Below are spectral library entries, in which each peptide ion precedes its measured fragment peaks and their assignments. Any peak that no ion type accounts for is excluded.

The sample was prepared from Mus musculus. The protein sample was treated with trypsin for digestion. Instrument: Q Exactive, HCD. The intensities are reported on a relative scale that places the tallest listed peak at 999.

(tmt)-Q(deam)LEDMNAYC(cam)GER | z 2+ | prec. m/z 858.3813
104.053 -- 22 <imm(M)>
112.087 -- 98 <imm(R-NH3)>
133.043 -- 21 <imm(C(cam))>
136.076 -- 143 <imm(Y)>
158.092 -- 140 <y1-NH3>
175.119 -- 518 <y1>
230.170 -- 999 <tag ion>
304.161 -- 30 <y2>
331.218 -- 269 <a1>
347.102 -- 42 <internal C(cam)GE>
359.213 -- 469 <b1>
361.117 -- 28 <internal DMN>
361.182 -- 48 <y3>
444.301 -- 33 <a2>
472.297 -- 136 <b2>
504.187 -- 81 <y4-NH3>
601.339 -- 116 <b3>
716.364 -- 358 <b4>
755.311 -- 28 <y6>
847.409 -- 37 <b5>
849.870 -- 40 <parent-NH3(2+)>
933.455 -- 25 <a6>
961.445 -- 106 <b6>
1000.396 -- 212 <y8>
1032.482 -- 36 <b7>
1357.560 -- 32 <y11>
Est. probability: 95%

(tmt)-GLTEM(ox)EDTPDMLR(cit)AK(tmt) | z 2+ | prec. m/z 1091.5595
230.170 -- 798 <tag ion>
259.196 -- 100 <a1>
287.191 -- 383 <b1>
344.127 -- 61 <internal PDM>
372.280 -- 285 <a2>
376.276 -- 553 <y1>
400.275 -- 284 <b2>
447.313 -- 999 <y2>
473.328 -- 77 <a3>
483.312 -- 19 <b3-H2O>
501.323 -- 177 <b3>
587.371 -- 82 <y3-NH3>
602.370 -- 152 <a4>
604.399 -- 24 <y3>
612.353 -- 31 <b4-H2O>
614.293 -- 22 <internal PDMLR(cit)>
630.366 -- 357 <b4>
700.454 -- 23 <y4-NH3>
713.404 -- 102 <b5-CH4SO>
831.497 -- 95 <y5-NH3>
842.447 -- 105 <b6-CH4SO>
848.523 -- 30 <y5>
957.471 -- 496 <b7-CH4SO>
1021.473 -- 52 <b7>
1043.567 -- 75 <y7-NH3>
1122.524 -- 19 <b8>
1144.621 -- 54 <y8-NH3>
1270.600 -- 77 <b10-CH4SO>
1401.642 -- 18 <b11-CH4SO>
1402.642 -- 22 <b11-CH4SO M+1>
Est. probability: 90%

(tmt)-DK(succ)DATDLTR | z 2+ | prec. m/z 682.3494
158.092 -- 125 <y1-NH3>
175.119 -- 999 <y1>
230.170 -- 386 <tag ion>
259.140 -- 90 <y2-NH3>
345.196 -- 78 <b1>
389.250 -- 890 <y3>
573.306 -- 95 <b2>
673.840 -- 79 <parent-NH3(2+)>
676.363 -- 542 <y6>
688.333 -- 587 <b3>
975.443 -- 316 <b6>
976.447 -- 362 <b6 M+1>
Est. probability: 90%